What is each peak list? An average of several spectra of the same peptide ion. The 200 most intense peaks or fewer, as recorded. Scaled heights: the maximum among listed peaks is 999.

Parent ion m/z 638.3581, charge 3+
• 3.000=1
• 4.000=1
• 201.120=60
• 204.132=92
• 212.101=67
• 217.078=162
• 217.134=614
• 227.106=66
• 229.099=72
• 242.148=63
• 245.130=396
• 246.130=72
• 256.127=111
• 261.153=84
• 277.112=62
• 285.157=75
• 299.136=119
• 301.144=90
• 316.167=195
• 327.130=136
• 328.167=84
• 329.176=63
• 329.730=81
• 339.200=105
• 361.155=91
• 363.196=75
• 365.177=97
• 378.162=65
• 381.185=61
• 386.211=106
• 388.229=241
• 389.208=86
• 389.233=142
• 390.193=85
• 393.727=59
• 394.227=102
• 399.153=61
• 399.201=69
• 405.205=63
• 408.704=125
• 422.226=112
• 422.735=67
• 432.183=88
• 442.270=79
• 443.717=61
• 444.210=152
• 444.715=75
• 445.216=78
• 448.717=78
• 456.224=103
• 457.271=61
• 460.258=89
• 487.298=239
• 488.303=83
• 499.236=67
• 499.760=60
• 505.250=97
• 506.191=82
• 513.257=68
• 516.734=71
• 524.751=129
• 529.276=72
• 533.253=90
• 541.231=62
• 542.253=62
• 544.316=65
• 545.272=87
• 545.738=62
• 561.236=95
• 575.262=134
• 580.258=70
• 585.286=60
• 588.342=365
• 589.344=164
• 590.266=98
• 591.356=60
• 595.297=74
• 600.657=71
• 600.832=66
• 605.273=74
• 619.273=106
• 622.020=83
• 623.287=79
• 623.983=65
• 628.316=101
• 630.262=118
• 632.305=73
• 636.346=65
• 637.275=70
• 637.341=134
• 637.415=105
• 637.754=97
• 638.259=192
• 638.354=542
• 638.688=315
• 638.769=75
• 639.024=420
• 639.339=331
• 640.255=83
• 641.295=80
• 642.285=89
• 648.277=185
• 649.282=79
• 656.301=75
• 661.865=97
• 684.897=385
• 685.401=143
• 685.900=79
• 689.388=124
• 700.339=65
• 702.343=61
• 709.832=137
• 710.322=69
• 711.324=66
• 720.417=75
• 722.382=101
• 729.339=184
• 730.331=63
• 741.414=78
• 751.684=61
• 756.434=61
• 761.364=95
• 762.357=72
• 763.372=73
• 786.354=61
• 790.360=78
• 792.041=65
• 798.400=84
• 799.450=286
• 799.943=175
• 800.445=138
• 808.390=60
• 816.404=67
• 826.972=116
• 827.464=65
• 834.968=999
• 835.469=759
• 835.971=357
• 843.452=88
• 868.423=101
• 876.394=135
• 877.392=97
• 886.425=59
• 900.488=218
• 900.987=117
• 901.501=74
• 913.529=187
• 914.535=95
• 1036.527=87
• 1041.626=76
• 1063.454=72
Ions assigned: 834.97 (y17++), 835.47 (y17++ isotope), 217.13 (a2), 638.35 (precursor+++), 639.02 (precursor+++ 2nd isotope), 245.13 (b2), 684.90 (y13++), 835.97 (y17++ 2nd isotope), 638.69 (precursor+++ isotope), 799.45 (y16++), 900.49 (y18++), 316.17 (b3), 913.53 (y9), 799.94 (y16++ isotope), 685.40 (y13++ isotope), 800.45 (y16++ 2nd isotope), 900.99 (y18++ isotope), 456.22 (b5-H2O), 914.54 (y9 isotope), 204.13 (y2), 361.16 (internal-MASA), 301.14 (internal-ASAA), 545.27 (b6), 328.17 (internal-PMV), 261.15 (y3), 685.90 (y13++ 2nd isotope), 1041.63 (y10), 720.42 (y14++), 901.50 (y18++ 2nd isotope), 246.13 (b2 isotope), 600.66 (y18+++), 399.20 (internal-APMV), 457.27 (y9++)
Shortlist: {"IMASAAPMVKPVTLELGGK": "99%"}
Calculated mass: 1912.0526 Da
Intensity explained: 41%
Bond coverage: 9 of 18
Protein match: Aminoaldehyde dehydrogenase 1a (AMADH1A, C0P9J6)
Protein positions: 248-266
Taxon: Zea mays

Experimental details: Sample organism: Zea mays. Dissociation method: CID.